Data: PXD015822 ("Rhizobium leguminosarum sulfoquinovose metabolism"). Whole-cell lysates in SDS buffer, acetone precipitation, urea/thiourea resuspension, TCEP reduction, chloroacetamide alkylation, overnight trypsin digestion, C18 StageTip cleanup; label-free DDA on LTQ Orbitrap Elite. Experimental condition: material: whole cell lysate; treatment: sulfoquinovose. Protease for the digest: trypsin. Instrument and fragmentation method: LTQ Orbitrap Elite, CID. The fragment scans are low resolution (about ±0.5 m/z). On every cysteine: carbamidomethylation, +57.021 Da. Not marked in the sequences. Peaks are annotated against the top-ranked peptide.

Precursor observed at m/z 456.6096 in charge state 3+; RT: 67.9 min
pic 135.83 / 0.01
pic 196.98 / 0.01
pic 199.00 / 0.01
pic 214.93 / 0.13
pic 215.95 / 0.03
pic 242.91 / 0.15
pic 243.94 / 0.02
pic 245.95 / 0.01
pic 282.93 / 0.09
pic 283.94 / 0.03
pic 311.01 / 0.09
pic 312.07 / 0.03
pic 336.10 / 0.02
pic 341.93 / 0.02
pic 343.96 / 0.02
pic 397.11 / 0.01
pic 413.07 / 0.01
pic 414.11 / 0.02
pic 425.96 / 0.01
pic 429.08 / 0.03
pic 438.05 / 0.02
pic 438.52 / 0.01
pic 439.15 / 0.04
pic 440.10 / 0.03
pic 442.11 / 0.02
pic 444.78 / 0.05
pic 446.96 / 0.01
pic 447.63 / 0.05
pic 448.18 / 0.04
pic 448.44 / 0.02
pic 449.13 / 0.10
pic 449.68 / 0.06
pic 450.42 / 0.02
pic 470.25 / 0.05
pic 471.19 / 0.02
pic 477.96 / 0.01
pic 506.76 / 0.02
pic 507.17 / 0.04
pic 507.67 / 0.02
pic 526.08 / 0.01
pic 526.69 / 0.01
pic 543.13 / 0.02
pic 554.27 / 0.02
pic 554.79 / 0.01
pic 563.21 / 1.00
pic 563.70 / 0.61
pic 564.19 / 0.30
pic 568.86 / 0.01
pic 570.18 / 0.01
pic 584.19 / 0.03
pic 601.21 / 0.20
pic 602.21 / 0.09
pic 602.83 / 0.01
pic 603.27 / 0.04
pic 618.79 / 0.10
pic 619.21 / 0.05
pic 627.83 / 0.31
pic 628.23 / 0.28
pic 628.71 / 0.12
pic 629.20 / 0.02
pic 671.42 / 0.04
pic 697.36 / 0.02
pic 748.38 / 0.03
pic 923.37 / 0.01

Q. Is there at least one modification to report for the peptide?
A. No, there is none to report.

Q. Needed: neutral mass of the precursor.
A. M = (m/z − 1.00728) × 3 = 1366.807 Da.

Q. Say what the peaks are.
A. 242.91 is b2 | 449.13 is y8 2+ | 506.76 is y9 2+ | 543.13 is y5 | 563.21 is y10 2+ | 584.19 is b5 | 618.79 is y11-H2O 2+ | 627.83 is y11 2+ | 671.42 is y6

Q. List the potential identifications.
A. LEIDILKEPIGK
Confidence in the match: 0.99
Alternatives: none close

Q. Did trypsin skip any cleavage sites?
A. The sequence shows 1: after K7.

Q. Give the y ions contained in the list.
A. y5, y6, y8, y9, y10 and y11.